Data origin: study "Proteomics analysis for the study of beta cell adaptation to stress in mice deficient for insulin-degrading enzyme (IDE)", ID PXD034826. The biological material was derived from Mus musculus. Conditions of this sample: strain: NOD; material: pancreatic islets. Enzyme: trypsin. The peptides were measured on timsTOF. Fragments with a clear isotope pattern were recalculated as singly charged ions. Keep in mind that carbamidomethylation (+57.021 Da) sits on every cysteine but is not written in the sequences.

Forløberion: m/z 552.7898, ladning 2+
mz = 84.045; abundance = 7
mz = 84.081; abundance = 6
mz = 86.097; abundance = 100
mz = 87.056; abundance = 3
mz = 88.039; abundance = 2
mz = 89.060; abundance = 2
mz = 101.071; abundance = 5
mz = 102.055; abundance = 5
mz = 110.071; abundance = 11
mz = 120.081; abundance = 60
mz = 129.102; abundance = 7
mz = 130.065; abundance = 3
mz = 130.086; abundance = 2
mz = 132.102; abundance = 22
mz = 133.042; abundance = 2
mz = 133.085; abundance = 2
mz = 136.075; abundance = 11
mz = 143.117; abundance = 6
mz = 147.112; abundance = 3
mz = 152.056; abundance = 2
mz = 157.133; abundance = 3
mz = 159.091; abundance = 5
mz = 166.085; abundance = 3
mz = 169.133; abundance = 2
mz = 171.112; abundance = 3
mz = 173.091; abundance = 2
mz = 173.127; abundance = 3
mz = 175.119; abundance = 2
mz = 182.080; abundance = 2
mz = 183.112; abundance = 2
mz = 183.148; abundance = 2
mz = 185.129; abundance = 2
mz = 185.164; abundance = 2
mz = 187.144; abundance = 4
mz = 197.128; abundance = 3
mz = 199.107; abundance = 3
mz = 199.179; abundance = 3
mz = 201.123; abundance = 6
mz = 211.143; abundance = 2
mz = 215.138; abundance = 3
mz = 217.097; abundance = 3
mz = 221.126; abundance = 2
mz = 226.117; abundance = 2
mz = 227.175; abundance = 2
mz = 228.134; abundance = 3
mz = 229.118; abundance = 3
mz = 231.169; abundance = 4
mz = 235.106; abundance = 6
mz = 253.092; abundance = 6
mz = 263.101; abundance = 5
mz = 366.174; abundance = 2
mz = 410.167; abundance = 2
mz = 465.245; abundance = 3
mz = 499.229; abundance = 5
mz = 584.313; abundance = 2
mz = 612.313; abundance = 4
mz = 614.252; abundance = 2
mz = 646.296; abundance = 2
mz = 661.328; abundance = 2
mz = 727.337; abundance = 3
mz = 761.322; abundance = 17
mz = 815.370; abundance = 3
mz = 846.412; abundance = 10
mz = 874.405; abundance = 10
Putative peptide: FDFVHDLVL (prob. 0.98)
Molecular formula: C54H77N11O14 | Theoretical neutral mass: 1103.5651 Da | Backbone bonds with an ion: 6 of 8 | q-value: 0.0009 | Peptide ends: one end was not made by the enzyme | Order not shown by the fragments: F1-D2, V4-H5
Matched peaks:
immonium L/I 86.10
immonium F 120.08
y1 132.10
b6 761.32
immonium H 110.07
b7 874.41
a7 846.41
internal-HD 253.09
internal-DL-CO 201.12
a2 235.11
b2 263.10
internal-DFVH 499.23
y2 231.17
internal-VHDL 465.25
internal-DL 229.12
b3 410.17
b5 646.30
internal-HDL 366.17
immonium D 88.04